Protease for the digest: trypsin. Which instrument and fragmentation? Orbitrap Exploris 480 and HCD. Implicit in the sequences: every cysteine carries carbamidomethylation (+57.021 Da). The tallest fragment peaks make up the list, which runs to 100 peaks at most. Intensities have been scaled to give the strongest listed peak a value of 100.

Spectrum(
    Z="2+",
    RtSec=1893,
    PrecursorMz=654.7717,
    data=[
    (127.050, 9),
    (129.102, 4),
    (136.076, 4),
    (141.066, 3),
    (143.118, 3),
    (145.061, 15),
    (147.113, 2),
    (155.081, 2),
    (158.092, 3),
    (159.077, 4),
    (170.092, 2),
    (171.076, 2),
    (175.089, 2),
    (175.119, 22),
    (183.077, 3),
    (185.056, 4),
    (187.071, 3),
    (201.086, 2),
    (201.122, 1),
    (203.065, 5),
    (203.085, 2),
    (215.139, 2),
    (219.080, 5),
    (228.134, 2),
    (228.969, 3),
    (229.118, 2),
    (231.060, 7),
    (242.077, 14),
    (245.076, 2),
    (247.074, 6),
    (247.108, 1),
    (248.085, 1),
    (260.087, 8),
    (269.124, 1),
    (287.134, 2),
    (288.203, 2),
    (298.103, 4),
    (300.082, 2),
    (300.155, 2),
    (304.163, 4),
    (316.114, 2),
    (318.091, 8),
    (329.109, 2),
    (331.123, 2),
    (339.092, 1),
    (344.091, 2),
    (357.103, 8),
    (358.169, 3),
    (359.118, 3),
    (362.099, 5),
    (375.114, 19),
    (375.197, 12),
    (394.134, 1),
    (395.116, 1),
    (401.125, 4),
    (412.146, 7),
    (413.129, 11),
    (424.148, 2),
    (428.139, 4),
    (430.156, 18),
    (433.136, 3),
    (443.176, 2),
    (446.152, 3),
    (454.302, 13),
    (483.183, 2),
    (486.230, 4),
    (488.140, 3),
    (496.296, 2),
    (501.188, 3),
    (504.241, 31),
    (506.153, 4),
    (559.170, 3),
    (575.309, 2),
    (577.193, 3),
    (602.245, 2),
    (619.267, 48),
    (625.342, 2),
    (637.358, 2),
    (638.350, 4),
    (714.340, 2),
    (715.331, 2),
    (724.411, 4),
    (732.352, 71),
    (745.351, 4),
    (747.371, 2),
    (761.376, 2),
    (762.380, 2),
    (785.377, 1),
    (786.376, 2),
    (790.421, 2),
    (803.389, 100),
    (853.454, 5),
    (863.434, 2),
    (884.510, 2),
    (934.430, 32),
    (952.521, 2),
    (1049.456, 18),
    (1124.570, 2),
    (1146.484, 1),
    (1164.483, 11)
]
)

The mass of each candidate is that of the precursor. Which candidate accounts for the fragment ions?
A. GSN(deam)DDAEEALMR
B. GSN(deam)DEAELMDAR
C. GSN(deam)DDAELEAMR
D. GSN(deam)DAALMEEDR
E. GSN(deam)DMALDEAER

Choice E, GSN(deam)DMALDEAER. Matched b and y ion counts: 7 for A, 7 for B, 7 for C, 8 for D and 15 for E.

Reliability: near certain, 99%
Fragment ions:
m/z 127.050: b2-H2O
m/z 145.061: b2
m/z 158.092: y1-NH3
m/z 175.089: internal MA-CO
m/z 175.119: y1
m/z 183.077: internal EA-H2O
m/z 185.056: internal SN(deam)-H2O
m/z 201.086: internal EA
m/z 201.122: internal LD-CO
m/z 203.065: internal SN(deam)
m/z 203.085: internal MA
m/z 219.080: internal DM-CO
m/z 229.118: internal LD
m/z 231.060: internal N(deam)D
m/z 242.077: b3-H2O
m/z 245.076: internal DE
m/z 247.074: internal DM
m/z 260.087: b3
m/z 287.134: y2-NH3
m/z 298.103: internal DEA-H2O
m/z 300.082: internal SN(deam)D-H2O
m/z 300.155: internal ALD
m/z 304.163: y2
m/z 316.114: internal DEA
m/z 318.091: internal SN(deam)D
m/z 357.103: b4-H2O
m/z 358.169: y3-NH3
m/z 362.099: internal N(deam)DM
m/z 375.114: b4
m/z 375.197: y3
m/z 433.136: internal N(deam)DMA
m/z 486.230: y4-H2O
m/z 488.140: b5-H2O
m/z 504.241: y4
m/z 506.153: b5
m/z 577.193: b6
m/z 602.245: y5-NH3
m/z 619.267: y5
m/z 714.340: y6-H2O
m/z 715.331: y6-NH3
m/z 732.352: y6
m/z 785.377: y7-H2O
m/z 803.389: y7
m/z 934.430: y8
m/z 1049.456: y9
m/z 1164.483: y10